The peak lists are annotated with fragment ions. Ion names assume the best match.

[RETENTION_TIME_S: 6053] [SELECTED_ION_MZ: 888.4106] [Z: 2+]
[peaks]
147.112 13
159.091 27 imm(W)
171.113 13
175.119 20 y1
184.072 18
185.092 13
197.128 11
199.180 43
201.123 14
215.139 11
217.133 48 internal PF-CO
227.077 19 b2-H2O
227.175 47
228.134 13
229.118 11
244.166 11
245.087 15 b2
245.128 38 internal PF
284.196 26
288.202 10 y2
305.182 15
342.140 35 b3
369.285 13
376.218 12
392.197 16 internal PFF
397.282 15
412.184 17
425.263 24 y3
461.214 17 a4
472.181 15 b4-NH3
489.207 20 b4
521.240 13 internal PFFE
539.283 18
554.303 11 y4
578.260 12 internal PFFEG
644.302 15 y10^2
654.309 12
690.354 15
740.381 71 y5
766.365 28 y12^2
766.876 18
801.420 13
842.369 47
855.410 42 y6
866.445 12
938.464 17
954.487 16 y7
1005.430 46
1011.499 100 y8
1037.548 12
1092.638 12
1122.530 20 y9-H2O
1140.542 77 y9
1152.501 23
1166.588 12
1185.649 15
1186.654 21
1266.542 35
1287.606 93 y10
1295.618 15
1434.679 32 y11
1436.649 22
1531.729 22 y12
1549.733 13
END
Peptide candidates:
1. [+43.0058]-SNPFFEGVDWEHIR 90%
Mods: carbamylation on the N-terminus
Calculated monoisotopic mass: 1774.8063 Da
Error: +0.2 ppm
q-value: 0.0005
Protein: non-specific serine/threonine protein kinase (Stk38, A0A8I6GKQ3)
Residues: 512-525
Taxon: Rattus norvegicus
Neutral mass: 1774.807 Da

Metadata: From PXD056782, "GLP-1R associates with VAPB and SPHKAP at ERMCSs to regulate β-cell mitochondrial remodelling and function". Source species: Rattus norvegicus. Conditions of this sample: material: beta cell line (insulinoma cells); extract: anti-FLAG co-immunoprecipitate, on-bead tryptic digest. The proteins underwent trypsin digestion. Instrument and fragmentation method: Q Exactive, HCD.